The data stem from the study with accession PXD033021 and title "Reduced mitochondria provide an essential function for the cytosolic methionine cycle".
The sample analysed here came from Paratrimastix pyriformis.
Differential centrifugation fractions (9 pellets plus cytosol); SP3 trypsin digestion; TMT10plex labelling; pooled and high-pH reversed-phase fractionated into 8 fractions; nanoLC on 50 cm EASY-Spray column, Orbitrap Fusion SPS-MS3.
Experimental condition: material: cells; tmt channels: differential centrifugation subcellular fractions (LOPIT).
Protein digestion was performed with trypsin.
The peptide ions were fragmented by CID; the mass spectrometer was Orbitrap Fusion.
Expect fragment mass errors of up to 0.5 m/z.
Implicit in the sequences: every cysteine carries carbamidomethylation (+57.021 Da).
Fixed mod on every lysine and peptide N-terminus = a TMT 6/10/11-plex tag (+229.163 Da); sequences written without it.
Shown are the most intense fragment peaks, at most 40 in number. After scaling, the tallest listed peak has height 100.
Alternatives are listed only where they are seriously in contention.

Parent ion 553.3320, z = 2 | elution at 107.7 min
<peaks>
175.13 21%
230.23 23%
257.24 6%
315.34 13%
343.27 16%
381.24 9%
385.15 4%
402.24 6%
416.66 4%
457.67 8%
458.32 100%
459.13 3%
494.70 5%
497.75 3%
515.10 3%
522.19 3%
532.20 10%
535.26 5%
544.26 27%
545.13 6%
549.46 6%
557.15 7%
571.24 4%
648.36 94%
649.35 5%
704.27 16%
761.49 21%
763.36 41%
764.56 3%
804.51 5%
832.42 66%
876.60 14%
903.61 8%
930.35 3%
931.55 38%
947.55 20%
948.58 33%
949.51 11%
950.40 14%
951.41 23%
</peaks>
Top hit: IDVFGAVR (99%)
PTMs: only the fixed ones
Molecular formula: C48[13C]4H85N12[15N]O13
Precursor mass error: +0.0 ppm
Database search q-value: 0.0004
Source protein: Wiskott-Aldrich syndrome protein (PAPYR_4747, A0ABQ8UJ31)
Residues: 21-28
Organism: Paratrimastix pyriformis
Neutral mass: 1104.649 Da
Peaks accounted for: 175.13 = y1, 257.24 = y2-NH3, 315.34 = a1, 343.27 = b1, 385.15 = y4-NH3, 402.24 = y4, 458.32 = b2, 459.13 = b2 iso1, 532.20 = y5-NH3, 544.26 = precursor-H2O^2+, 549.46 = y5, 648.36 = y6, 649.35 = y6 iso1, 704.27 = b4, 761.49 = b5, 763.36 = y7, 804.51 = a6, 832.42 = b6, 903.61 = a7, 931.55 = b7